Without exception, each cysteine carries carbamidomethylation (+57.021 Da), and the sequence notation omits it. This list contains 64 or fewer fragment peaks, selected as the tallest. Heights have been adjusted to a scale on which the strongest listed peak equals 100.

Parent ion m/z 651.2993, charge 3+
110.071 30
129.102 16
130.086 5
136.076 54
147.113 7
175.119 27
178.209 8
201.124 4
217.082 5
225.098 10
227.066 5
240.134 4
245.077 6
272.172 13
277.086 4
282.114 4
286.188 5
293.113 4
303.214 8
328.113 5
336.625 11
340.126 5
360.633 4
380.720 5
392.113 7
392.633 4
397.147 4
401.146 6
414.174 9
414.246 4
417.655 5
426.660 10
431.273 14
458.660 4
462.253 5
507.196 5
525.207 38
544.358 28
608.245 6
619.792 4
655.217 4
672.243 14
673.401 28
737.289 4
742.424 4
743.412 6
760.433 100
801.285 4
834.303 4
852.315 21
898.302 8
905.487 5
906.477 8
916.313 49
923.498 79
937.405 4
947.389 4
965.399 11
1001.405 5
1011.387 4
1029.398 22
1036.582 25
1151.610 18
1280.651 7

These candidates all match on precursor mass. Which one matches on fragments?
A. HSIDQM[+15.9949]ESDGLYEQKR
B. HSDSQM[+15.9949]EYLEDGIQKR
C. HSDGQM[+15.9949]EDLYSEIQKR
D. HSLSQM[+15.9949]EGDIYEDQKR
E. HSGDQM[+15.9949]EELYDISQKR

Result: C, HSDGQM[+15.9949]EDLYSEIQKR. The b and y ion matches total 4 for A, 6 for B, 23 for C, 5 for D and 13 for E.

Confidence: 0.99
What each peak is: 110.071 = immonium H, 136.076 = immonium Y, 175.119 = y1, 217.082 = int(SE), 225.098 = b2, 227.066 = int(ED-H2O), 245.077 = int(ED), 277.086 = int(M[+15.9949]E), 286.188 = y2-NH3, 303.214 = y2, 328.113 = b6-NH3^2+, 336.625 = b6^2+, 340.126 = b3, 380.720 = y6^2+, 392.113 = int(M[+15.9949]ED), 392.633 = b7-NH3^2+, 397.147 = b4, 401.146 = b7^2+, 414.246 = y3-NH3, 431.273 = y3, 458.660 = b8^2+, 462.253 = y7^2+, 507.196 = b5-H2O, 525.207 = b5, 544.358 = y4, 608.245 = b6-CH4SO, 655.217 = b6-NH3, 672.243 = b6, 673.401 = y5, 737.289 = b7-CH4SO, 742.424 = y6-H2O, 743.412 = y6-NH3, 760.433 = y6, 801.285 = b7, 852.315 = b8-CH4SO, 898.302 = b8-H2O, 905.487 = y7-H2O, 906.477 = y7-NH3, 916.313 = b8, 923.498 = y7, 965.399 = b9-CH4SO, 1001.405 = a9, 1011.387 = b9-H2O, 1029.398 = b9, 1036.582 = y8, 1151.610 = y9, 1280.651 = y10